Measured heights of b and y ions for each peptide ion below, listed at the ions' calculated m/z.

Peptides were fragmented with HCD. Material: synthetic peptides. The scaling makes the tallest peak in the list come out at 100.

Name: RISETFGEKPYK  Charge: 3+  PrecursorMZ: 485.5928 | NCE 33
147.1128	24	y_1
268.1656	2	y_4 2+
270.1924	8	b_2
294.1610	2	b_5 2+
310.1761	12	y_2
332.6869	1	y_5 2+
357.2245	14	b_3
361.1976	14	y_6 2+
396.2060	1	b_7 2+
407.2289	73	y_3
434.7318	15	y_7 2+
485.2556	10	y_8 2+
486.2671	98	b_4
524.7747	2	b_9 2+
535.3239	19	y_4
573.3011	11	b_10 2+
587.3148	100	b_5
593.2930	4	y_10 2+
654.8328	6	b_11 2+
664.3665	12	y_5
721.3879	71	y_6
734.3832	10	b_6
791.4046	13	b_7
868.4564	20	y_7
920.4472	17	b_8
969.5040	3	y_8
1048.5422	6	b_9

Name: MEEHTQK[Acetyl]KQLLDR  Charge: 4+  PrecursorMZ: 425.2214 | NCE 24
175.1190	8	y_1
261.0904	5	b_2
264.0996	1	b_4 2+
290.1459	7	y_2
322.6899	2	y_5 2+
386.7374	2	y_6 2+
391.2313	8	y_9 3+
403.2299	20	y_3
436.9176	14	y_10 3+
471.7902	11	y_7 2+
479.9318	24	y_11 3+
516.3140	20	y_4
522.9460	100	y_12 3+
527.1918	2	b_4
527.7529	1	b_8 2+
535.8195	4	y_8 2+
586.3433	16	y_9 2+
644.3726	13	y_5
648.3243	2	b_10 2+
654.8727	8	y_10 2+
772.4676	2	y_6
926.4036	2	b_7

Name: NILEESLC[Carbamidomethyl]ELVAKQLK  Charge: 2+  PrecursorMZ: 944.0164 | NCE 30
147.1128	14	y_1
228.1343	100	b_2
260.1969	21	y_2
341.2183	58	b_3
388.2554	30	y_3
470.2609	27	b_4
516.3504	32	y_4
587.3875	60	y_5
599.3035	15	b_5
686.3356	11	b_6
686.4559	26	y_6
773.9109	19	y_13 2+
799.5400	17	y_7
830.4529	64	y_14 2+
928.5826	22	y_8
1088.6133	59	y_9
1201.6973	22	y_10
1288.7294	47	y_11
1417.7720	34	y_12
1546.8146	32	y_13
1659.8986	20	y_14

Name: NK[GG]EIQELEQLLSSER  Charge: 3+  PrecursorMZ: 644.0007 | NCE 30
175.1190	14	y_1
304.1616	4	y_2
357.1881	9	b_2
391.1936	18	y_3
428.7116	8	b_6 2+
478.2256	76	y_4
485.2536	12	b_7 2+
486.2307	11	b_3
549.7749	14	b_8 2+
591.3097	100	y_5
599.3148	16	b_4
613.8042	12	b_9 2+
670.3463	7	b_10 2+
704.3937	46	y_6
727.3734	15	b_5
832.4523	44	y_7
856.4159	35	b_6
908.4760	4	y_14 2+
961.4949	32	y_8
969.5000	24	b_7
1074.5790	8	y_9
1098.5426	13	b_8
1203.6216	4	y_10
1226.6012	11	b_9
1339.6852	6	b_10

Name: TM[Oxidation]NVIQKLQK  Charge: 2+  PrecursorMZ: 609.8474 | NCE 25
147.1128	62	y_1
249.0903	62	b_2
275.1714	25	y_2
363.1333	38	b_3
388.2554	12	y_3
462.2017	62	b_4
485.8058	12	y_8 2+
516.3504	12	y_4
536.7946	25	b_9 2+
559.3235	12	y_9 2+
644.4090	38	y_5
703.3444	12	b_6
757.4930	100	y_6
944.5234	25	b_8
970.6044	100	y_8
1072.5819	25	b_9

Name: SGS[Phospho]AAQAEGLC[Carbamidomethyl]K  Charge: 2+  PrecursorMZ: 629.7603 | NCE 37
145.0608	3	b_2
147.1128	20	y_1
307.1435	100	y_2
312.0591	29	b_3
383.0963	3	b_4
420.2275	13	y_3
477.2490	51	y_4
606.2916	32	y_5
677.3287	54	y_6
805.3873	22	y_7
876.4244	47	y_8
947.4615	16	y_9

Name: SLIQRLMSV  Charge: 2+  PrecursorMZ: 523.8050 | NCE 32
118.0863	20	y_1
201.1234	42	b_2
205.1183	45	y_2
299.6872	3	b_5 2+
303.1756	2	y_5 2+
314.2074	4	b_3
336.1588	2	y_3
356.2292	4	b_6 2+
423.7469	7	y_7 2+
598.3671	16	b_5
605.3439	18	y_5
711.4512	19	b_6
733.4025	85	y_6
842.4917	37	b_7
846.4866	100	y_7
929.5237	11	b_8
959.5707	2	y_8